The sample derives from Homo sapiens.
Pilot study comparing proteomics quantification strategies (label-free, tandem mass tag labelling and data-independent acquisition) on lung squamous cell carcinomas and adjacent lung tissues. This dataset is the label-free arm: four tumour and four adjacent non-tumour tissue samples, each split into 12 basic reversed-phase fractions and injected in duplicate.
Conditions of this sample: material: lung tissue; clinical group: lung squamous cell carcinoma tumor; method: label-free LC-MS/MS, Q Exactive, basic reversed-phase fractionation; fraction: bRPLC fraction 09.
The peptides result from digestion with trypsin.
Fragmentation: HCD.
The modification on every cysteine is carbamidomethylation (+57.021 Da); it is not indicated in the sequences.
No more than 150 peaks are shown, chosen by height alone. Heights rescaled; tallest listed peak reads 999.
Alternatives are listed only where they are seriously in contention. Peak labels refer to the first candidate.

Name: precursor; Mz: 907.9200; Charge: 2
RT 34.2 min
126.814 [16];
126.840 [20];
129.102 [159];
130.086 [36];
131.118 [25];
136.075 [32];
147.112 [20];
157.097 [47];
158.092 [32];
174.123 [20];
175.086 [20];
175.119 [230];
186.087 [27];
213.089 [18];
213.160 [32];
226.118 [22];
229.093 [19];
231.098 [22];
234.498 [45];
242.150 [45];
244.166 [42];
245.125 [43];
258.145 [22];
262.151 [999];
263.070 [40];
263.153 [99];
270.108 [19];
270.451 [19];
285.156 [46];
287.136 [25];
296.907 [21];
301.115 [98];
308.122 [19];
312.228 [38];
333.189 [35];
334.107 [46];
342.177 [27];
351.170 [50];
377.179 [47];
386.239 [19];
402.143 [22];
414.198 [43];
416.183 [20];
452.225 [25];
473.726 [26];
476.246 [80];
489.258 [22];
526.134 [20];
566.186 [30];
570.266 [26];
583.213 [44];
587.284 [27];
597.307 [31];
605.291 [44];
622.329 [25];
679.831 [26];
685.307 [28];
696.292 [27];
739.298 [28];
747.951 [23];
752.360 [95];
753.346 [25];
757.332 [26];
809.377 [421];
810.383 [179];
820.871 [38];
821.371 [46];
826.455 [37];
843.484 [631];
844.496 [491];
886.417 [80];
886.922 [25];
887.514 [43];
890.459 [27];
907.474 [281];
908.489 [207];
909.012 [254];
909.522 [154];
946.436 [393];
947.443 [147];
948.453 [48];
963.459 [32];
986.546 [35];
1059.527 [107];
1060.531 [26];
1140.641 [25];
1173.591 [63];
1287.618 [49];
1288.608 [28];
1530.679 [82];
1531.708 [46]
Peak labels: 262.15 y2, 809.38 y7, 946.44 y8, 175.12 y1, 810.38 y7 isotope, 129.10 a1, 947.44 y8 isotope, 1059.53 y9, 263.15 y2 isotope, 301.12 internal-QGD, 752.36 y6, 1530.68 y14, 476.25 y4, 1287.62 y11, 948.45 y8 2nd isotope, 377.18 y3, 157.10 b1, 285.16 b2, 821.37 y15-17^2, 605.29 y5, 245.13 y2-17, 820.87 b15^2, 158.09 y1-17, 739.30 b7-17, 587.28 y10^2, 342.18 b3, 186.09 internal-QG, 1060.53 y9 isotope, 473.73 y8^2, 679.83 y12^2, 757.33 y14-17^2, 229.09 internal-NN
Candidates:
- (carb)-LQGDANNLHGFEVDSR | 90%
Elemental formula: C75H115N25O28
Protein match: DNA-directed RNA polymerases I, II, and III subunit RPABC3 (POLR2H, P52434)
Position in protein: 125-140
Protein's organism: Homo sapiens